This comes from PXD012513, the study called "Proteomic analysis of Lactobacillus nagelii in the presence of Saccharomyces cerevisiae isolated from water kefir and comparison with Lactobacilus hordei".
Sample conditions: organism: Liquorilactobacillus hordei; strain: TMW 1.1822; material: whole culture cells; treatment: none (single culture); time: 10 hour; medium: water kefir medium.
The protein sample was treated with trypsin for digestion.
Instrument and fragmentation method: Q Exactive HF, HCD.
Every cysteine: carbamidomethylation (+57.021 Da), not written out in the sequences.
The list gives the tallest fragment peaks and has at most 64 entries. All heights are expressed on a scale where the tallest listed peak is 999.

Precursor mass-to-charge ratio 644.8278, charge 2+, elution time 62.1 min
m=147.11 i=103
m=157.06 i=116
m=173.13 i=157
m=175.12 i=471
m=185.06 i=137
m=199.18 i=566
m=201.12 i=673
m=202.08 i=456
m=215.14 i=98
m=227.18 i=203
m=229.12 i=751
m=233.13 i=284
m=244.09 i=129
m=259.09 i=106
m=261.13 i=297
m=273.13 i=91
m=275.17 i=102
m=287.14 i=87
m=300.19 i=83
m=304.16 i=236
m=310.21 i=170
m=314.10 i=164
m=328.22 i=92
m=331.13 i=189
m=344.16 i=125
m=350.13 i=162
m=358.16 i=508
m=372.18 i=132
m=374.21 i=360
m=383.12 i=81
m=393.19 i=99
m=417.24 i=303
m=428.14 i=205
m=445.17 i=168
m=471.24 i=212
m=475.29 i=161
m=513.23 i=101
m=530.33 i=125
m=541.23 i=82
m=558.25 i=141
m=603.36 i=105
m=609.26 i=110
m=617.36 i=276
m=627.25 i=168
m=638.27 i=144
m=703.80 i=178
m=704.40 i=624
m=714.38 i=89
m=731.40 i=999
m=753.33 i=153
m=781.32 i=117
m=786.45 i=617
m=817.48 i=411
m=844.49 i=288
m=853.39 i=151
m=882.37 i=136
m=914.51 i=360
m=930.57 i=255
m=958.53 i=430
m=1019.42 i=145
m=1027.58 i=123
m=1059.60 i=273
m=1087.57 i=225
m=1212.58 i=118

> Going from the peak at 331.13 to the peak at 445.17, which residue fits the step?
Difference 114.04, in line with asparagine (N) (residue mass 114.04).

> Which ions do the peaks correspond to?
175.12  y1
304.16  y2
417.24  y3
530.33  y4
617.36  y5
731.40  y6
844.49  y7
958.53  y8
1087.57  y9
202.08  b2
331.13  b3
445.17  b4
558.25  b5
287.14  y2-NH3
714.38  y6-NH3
185.06  b2-NH3
314.10  b3-NH3
428.14  b4-NH3
541.23  b5-NH3

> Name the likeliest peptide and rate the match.
* SNENINSIIER (0.99)
Apparently also in the isolation window: VEELITQSIQK, 2+, precursor 644.36. Ions: y1 147.11, b2 229.12, y2 275.17, b3 358.16, b4 471.24, y4 475.29, y6 704.40, y7 817.48, y8 930.57, y9 1059.60